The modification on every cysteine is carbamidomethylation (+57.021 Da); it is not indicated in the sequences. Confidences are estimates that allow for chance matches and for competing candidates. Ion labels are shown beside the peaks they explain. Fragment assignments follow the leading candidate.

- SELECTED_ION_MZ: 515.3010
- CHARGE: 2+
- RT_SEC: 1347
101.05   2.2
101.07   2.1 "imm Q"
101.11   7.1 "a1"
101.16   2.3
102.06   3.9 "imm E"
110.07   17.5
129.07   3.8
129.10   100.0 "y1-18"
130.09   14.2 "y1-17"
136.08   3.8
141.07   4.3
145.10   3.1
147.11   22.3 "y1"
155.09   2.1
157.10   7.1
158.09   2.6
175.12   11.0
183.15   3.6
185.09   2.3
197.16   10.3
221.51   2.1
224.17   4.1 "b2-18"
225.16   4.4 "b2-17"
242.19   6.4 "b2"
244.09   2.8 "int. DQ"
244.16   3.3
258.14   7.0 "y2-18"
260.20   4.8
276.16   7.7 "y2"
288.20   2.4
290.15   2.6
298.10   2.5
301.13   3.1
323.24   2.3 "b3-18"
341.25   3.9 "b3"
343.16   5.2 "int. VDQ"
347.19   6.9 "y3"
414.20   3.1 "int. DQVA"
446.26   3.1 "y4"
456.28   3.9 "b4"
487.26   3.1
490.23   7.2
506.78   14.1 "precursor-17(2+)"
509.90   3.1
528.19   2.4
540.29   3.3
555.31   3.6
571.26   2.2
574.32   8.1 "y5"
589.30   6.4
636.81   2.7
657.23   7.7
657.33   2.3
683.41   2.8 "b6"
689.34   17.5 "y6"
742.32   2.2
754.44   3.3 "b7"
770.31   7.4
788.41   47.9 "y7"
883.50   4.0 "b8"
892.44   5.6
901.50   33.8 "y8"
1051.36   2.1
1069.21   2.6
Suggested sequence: KLVDQVAEK (almost certain)
Modifications: none
Error: +0.8 ppm
Share of listed intensity explained: 68%
Bonds covered: 8 of 8
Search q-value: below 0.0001
Source protein: DUF676 domain-containing protein (AXG93_1217s1260, A0A176VSU3)
Residues: 142-150

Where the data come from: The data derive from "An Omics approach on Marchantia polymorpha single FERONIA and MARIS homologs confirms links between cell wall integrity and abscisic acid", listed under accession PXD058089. Sample origin: Marchantia polymorpha. Sample details: run type: fraction series; material: thallus with rhizoids; pooled conditions: Tak-1, Tak-2, Mpfer-1, Mpmri-1; extract: strong cation exchange fractionation; fraction: SCX fraction 8. The digest was prepared with trypsin. Acquired on Q Exactive Plus with HCD.